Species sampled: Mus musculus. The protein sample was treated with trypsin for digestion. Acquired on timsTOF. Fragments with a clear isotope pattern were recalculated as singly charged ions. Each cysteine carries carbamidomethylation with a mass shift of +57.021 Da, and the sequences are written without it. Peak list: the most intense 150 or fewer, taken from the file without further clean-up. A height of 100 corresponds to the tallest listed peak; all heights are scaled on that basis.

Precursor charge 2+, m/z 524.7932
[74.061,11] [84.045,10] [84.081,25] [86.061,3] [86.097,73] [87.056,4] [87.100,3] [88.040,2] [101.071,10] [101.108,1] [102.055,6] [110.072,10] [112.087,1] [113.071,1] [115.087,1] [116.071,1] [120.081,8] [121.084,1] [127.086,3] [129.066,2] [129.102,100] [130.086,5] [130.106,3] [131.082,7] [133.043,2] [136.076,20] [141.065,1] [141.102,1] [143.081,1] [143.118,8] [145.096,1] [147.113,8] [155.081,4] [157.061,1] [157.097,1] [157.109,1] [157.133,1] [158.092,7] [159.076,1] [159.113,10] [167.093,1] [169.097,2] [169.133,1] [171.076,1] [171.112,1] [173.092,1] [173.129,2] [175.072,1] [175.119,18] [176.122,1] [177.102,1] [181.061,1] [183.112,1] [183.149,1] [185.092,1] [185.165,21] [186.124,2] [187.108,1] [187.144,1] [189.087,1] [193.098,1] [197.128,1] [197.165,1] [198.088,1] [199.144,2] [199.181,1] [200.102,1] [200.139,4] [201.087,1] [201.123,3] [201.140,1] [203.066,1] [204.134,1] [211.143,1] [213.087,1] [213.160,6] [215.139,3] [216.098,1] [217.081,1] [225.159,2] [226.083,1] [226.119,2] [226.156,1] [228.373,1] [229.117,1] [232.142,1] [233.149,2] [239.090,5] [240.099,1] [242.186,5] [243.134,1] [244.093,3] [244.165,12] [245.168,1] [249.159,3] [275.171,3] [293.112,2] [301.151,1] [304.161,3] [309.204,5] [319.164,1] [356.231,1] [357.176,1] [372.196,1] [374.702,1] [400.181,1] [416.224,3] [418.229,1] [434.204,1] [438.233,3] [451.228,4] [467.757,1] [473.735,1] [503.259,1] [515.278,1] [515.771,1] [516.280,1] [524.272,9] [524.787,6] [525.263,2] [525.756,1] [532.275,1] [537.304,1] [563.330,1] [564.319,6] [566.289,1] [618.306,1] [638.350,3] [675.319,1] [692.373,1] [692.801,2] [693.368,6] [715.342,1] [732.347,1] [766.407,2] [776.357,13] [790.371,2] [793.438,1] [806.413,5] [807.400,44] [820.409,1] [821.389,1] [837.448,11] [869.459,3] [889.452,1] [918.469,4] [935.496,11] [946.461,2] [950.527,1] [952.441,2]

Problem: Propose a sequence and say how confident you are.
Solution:
* LKNELFQ(+0.98)R	very high, 99%

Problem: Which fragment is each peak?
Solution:
y1 175.119
y2 304.161
y3 451.228
y4 564.319
y5 693.368
y6 807.400
y7 935.496
b2 242.186
b3 356.231
y1-H2O 157.109
y1-NH3 158.092
y3-NH3 434.204
y6-NH3 790.371
y7-NH3 918.469
b2-NH3 225.159
parent-NH3(2+) 516.280
NEL internal 357.176
Imm-E-H2O 84.045
Imm-K-NH3 84.081
Imm-L/I 86.097
Imm-N 87.056
Imm-K 101.108
Imm-E 102.055
Imm-R-NH3 112.087
Imm-F 120.081
Imm-L/I isotope 87.100
Imm-F isotope 121.084
y1 isotope 176.122

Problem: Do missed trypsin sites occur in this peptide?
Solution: 1 (after K2).

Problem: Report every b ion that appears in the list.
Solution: b2 and b3.

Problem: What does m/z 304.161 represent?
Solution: m/z 304.161 = y2; the last 2 residues (QR), charge 1+.

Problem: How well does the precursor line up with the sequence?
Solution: With a calculated m/z of 524.7929, the error comes to +0.5 ppm.